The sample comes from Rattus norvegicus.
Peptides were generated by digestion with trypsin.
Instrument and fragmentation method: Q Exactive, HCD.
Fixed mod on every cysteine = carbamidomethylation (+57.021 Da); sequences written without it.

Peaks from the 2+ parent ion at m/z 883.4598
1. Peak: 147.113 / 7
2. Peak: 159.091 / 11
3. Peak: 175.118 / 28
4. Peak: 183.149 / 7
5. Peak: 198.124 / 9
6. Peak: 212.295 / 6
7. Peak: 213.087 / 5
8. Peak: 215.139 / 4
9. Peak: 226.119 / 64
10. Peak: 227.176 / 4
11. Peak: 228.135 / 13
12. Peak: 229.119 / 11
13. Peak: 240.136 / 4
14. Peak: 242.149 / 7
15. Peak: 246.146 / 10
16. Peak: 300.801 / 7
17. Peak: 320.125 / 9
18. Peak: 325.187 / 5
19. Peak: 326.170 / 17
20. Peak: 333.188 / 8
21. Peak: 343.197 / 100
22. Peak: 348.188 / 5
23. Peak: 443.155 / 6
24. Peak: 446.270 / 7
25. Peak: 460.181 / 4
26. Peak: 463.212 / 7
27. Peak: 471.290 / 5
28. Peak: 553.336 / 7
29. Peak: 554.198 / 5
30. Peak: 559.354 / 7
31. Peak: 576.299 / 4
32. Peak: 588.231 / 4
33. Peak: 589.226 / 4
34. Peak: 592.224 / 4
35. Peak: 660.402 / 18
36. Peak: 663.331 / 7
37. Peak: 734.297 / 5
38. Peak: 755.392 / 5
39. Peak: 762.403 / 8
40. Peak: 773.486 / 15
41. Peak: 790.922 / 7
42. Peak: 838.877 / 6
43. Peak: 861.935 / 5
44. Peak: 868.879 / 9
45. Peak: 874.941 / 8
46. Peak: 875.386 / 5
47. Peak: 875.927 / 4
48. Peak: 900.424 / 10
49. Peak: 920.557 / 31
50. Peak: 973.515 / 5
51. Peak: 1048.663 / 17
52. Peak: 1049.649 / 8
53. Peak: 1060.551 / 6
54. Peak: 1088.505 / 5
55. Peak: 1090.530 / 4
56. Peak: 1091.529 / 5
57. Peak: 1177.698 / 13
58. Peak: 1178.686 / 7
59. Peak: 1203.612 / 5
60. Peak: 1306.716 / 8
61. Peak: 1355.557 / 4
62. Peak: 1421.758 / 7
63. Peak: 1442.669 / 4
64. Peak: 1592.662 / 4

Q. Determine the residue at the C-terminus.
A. Arginine, i.e. R.

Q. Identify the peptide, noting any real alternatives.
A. WGTDEEKFITILGTR, probability 0.99

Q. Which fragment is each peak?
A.
y1+ 175.12
y3+ 333.19
y4+ 446.27
y5+ 559.35
y6+ 660.40
y7+ 773.49
y8+ 920.56
y10+ 1177.70
y12+ 1421.76
b4+ 460.18
b5+ 589.23
b9-H2O+ 1088.51
p-NH3++ 874.94
imm W 159.09